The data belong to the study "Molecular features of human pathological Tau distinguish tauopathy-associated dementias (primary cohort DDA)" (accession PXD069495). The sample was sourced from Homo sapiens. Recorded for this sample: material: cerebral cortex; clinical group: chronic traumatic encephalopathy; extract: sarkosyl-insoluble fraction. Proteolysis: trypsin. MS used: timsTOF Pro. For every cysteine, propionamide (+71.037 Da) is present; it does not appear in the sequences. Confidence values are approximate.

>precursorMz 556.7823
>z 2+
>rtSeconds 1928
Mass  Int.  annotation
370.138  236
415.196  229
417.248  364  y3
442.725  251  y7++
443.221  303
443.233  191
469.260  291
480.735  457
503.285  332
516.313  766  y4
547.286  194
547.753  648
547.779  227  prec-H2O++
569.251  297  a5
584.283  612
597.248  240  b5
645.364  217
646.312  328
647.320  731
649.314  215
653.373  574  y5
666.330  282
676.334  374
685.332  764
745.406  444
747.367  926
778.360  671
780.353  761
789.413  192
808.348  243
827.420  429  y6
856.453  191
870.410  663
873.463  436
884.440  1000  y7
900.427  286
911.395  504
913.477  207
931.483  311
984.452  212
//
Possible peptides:
  DLGCHVELR (secure, 99%)
PTMs: only the fixed ones
Calculated mass: 1111.5444 Da
Explained intensity: 25%
Bond coverage: 5 of 8
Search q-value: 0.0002
From protein: Armadillo repeat-containing protein 6 (ARMC6, Q6NXE6)
Residues whose order the peaks leave open: D1-L2, E7-R9
Looks chimeric with: QNGQTDFFR (2+, m/z 556.76): y3 469.26, y4 584.28, y5 685.33, y7 870.41, y8 984.45